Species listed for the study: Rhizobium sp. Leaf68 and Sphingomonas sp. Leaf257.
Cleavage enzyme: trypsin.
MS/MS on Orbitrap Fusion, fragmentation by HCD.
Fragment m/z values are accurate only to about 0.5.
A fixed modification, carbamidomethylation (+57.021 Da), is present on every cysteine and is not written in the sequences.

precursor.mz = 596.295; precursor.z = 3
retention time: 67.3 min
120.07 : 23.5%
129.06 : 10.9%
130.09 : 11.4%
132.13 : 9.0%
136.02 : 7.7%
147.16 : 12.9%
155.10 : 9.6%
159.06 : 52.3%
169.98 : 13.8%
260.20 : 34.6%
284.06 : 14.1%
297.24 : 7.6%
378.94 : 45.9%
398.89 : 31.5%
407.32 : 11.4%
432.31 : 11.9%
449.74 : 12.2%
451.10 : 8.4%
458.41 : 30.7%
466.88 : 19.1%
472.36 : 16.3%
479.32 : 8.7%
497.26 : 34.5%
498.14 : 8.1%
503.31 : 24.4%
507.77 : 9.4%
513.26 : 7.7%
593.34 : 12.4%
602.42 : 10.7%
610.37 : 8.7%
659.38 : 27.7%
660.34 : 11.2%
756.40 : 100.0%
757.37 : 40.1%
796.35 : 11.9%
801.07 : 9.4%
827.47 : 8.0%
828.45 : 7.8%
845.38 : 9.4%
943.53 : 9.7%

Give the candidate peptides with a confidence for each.
WNNFHNFAPGVAGDLK, confident

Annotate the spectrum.
* 120.07 = immonium F
* 129.06 = y1-H2O
* 130.09 = y1-NH3
* 147.16 = y1
* 159.06 = immonium W
* 260.20 = y2
* 284.06 = b2-NH3
* 378.94 = y8 2+
* 407.32 = b6 2+
* 432.31 = y4
* 458.41 = y13 3+
* 503.31 = y5
* 593.34 = b10 2+
* 602.42 = y6
* 659.38 = y7
* 660.34 = y7 13C
* 756.40 = y8
* 757.37 = y8 13C
* 796.35 = b6-NH3
* 801.07 = y15 2+
* 827.47 = y9

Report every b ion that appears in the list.
b6 and b10.

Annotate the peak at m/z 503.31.
m/z 503.31: y5, the last 5 residues (AGDLK), charge 1+.

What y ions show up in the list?
y1, y2, y4, y5, y6, y7, y8, y9, y13 and y15.